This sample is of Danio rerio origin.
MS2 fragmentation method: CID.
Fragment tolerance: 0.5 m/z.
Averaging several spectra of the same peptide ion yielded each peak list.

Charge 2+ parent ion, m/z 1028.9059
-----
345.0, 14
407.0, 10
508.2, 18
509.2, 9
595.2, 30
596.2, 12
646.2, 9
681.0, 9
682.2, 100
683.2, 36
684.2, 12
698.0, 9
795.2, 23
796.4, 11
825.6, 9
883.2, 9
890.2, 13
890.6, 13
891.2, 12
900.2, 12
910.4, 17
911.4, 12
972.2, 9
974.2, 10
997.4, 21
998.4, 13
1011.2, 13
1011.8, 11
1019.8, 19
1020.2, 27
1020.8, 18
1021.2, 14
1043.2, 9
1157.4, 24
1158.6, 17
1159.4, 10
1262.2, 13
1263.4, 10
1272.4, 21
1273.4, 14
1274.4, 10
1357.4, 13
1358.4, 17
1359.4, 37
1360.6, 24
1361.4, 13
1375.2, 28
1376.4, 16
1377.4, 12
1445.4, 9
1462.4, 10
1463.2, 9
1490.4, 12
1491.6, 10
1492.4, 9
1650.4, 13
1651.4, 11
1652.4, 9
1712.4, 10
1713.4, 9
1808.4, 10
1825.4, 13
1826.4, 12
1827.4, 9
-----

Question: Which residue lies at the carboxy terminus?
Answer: R = arginine.

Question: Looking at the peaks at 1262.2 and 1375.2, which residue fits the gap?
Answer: Taking the difference yields 113.0, in agreement with leucine or isoleucine (L/I), residue mass 113.1.

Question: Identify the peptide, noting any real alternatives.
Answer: NYEC(+57.02)MSDC(+57.02)SDISSYLGR - secure

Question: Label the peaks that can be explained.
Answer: y3 = 345.0, b3 = 407.0, y4 = 508.2, y5 = 595.2, y5 13C = 596.2, b5-NH3 = 681.0, y6 = 682.2, y6 13C = 683.2, b5 = 698.0, y7 = 795.2, y14++ = 825.6, b7-NH3 = 883.2, y15++ = 890.2, b7 = 900.2, y8 = 910.4, y8 13C = 911.4, y9 = 997.4, y9 13C = 998.4, prec-H2O++ = 1019.8, b8-NH3 = 1043.2, y10 = 1157.4, y10 13C = 1158.6, b10 = 1262.2, y11 = 1272.4, y11 13C = 1273.4, b11-H2O = 1357.4, y12 = 1359.4, y12 13C = 1360.6, b11 = 1375.2, b12-NH3 = 1445.4, b12 = 1462.4, y13 = 1490.4, y13 13C = 1491.6, y14 = 1650.4, y14 13C = 1651.4, b14 = 1712.4, b14 13C = 1713.4, b15 = 1825.4, b15 13C = 1826.4

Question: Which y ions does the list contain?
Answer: y3, y4, y5, y6, y7, y8, y9, y10, y11, y12, y13, y14 and y15.

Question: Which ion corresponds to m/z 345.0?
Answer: At m/z 345.0 the ion is y3, which denotes the last 3 residues (LGR), charge 1+.